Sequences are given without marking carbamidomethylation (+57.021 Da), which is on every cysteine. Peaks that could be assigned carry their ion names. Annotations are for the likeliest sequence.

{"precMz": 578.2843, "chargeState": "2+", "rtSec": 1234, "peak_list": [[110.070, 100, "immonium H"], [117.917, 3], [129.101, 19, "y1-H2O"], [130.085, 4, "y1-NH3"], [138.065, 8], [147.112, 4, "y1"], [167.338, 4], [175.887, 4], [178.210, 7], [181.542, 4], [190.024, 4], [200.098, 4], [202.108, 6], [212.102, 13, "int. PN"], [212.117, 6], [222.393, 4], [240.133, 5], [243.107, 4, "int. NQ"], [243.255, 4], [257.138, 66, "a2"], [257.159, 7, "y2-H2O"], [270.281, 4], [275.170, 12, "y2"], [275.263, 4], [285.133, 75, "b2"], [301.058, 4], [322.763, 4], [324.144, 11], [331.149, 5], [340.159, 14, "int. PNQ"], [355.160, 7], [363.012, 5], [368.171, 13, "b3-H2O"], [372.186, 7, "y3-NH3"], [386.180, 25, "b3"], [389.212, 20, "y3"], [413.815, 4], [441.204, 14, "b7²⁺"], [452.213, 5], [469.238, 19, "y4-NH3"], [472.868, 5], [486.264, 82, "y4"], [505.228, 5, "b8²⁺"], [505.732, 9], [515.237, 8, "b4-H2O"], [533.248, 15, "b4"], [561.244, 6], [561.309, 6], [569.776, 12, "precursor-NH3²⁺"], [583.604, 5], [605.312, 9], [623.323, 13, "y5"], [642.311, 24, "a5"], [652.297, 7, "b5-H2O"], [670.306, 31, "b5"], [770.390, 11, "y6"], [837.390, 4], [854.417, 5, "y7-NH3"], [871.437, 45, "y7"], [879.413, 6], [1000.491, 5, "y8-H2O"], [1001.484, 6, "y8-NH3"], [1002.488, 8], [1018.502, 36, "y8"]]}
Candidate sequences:
* HFTFHPNQK - 0.99
PTMs: none
Theoretical neutral mass: 1154.5621 Da
Error: -7.0 ppm
Bond coverage: 8 of 8
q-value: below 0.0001
Source protein: 6-phosphogluconolactonase (Fjoh_4700, A5FAR3)
Residues: 224-232
Precursor neutral mass: 1154.554 Da
Order not fixed by the main ion series: none

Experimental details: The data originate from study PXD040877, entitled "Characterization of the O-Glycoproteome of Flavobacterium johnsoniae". The origin of the sample is Flavobacterium johnsoniae UW101. Conditions of this sample: strain: UW101; material: soluble fraction; extract: SDS-PAGE gel bands, trypsin digest. The enzyme used for digestion was trypsin. For these measurements the instrument was Orbitrap Fusion Lumos.